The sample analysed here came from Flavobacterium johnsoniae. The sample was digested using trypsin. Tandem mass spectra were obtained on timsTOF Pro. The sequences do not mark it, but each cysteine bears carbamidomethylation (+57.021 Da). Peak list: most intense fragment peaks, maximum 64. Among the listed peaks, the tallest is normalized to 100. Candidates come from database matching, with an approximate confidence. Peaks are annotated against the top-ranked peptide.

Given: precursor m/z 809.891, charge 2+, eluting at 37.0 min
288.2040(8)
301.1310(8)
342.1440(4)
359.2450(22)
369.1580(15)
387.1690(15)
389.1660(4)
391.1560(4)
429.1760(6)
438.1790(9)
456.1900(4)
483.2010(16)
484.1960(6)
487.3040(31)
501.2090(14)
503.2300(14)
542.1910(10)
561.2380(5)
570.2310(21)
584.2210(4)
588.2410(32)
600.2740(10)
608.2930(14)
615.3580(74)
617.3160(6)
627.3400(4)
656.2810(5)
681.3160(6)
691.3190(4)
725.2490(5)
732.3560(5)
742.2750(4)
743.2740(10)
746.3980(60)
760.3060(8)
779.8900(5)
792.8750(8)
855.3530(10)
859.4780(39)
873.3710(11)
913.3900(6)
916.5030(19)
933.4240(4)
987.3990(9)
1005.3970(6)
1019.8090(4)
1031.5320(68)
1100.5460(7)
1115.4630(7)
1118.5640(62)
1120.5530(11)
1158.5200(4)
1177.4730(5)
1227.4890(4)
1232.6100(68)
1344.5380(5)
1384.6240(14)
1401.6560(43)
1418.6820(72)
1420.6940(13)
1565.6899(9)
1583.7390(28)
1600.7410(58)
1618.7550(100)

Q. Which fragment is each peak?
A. 288.2040 [y2+ +IR], 359.2450 [y3+ +A], 487.3040 [y4+ +Q], 615.3580 [y5+ +Q], 746.3980 [y6+ +M], 859.4780 [y7+ +L], 916.5030 [y8+ +G], 1031.5320 [y9+ +N[+0.9840]], 1118.5640 [y10+ +S], 1232.6100 [y11+ +N], 1418.6820 [y12+ +W], 387.1690 [b3+ +EAW], 501.2090 [b4+ +N], 588.2410 [b5+ +S], 873.3710 [b8+ +N[+0.9840]GL], 1100.5460 [y10-H2O+], 608.2930 [y11-NH3++], 1401.6560 [y12-NH3+], 369.1580 [b3-H2O+], 483.2010 [b4-H2O+], 570.2310 [b5-H2O+], 742.2750 [b7-H2O+], 743.2740 [b7-NH3+], 855.3530 [b8-H2O+], 987.3990 [b9-NH3+], 1115.4630 [b10-NH3+], 301.1310 [internal WN]

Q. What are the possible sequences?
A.
1) EAWNSN[+0.9840]GLMQQAIR (99%)

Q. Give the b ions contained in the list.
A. b3, b4, b5 and b8.

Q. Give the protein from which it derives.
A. Delta-aminolevulinic acid dehydratase (SAMN05444388_108133, A0A1M5RFL4), residues 92 to 105.

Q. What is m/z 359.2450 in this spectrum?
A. Peak m/z 359.2450 -> y3+: the last 3 residues (AIR), charge 1+.

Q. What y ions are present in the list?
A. y2, y3, y4, y5, y6, y7, y8, y9, y10, y11 and y12.